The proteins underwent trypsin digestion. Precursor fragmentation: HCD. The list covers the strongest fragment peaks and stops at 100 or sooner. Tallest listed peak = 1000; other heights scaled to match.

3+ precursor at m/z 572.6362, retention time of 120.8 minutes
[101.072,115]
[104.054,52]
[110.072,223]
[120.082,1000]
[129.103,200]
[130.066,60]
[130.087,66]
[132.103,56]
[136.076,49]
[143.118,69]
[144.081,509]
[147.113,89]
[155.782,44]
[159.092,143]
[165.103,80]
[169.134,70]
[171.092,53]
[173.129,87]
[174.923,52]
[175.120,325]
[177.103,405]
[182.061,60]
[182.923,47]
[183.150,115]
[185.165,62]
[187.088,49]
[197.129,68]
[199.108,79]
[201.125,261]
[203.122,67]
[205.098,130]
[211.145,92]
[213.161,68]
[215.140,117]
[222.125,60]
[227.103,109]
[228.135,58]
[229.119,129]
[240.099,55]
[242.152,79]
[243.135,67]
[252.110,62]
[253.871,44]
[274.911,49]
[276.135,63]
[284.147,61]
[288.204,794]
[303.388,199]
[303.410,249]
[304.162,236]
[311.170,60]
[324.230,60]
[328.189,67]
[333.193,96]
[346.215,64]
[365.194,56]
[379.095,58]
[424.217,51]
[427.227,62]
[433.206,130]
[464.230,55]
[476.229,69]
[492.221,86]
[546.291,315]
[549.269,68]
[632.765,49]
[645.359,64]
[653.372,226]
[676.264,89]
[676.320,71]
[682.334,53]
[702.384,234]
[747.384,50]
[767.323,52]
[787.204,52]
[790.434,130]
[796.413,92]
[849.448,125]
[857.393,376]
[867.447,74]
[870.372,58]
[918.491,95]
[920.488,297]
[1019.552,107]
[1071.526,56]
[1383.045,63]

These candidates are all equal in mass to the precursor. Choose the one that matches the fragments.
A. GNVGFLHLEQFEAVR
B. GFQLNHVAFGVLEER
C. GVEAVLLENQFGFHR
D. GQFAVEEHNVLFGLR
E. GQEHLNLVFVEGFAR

The answer is B. Matching the b and y ions to the spectrum gives 2 for A, 12 for B, 1 for C, 2 for D and 1 for E.

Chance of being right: 0.99
Fragment ions: 101.072: immonium Q, 110.072: immonium H, 120.082: immonium F, 175.120: y1, 177.103: a2, 187.088: b2-H2O, 205.098: b2, 276.135: internal AFG, 304.162: y2, 365.194: internal LNH, 433.206: y3, 546.291: y4, 645.359: y5, 702.384: y6, 796.413: b7, 849.448: y7, 867.447: b8, 920.488: y8, 1019.552: y9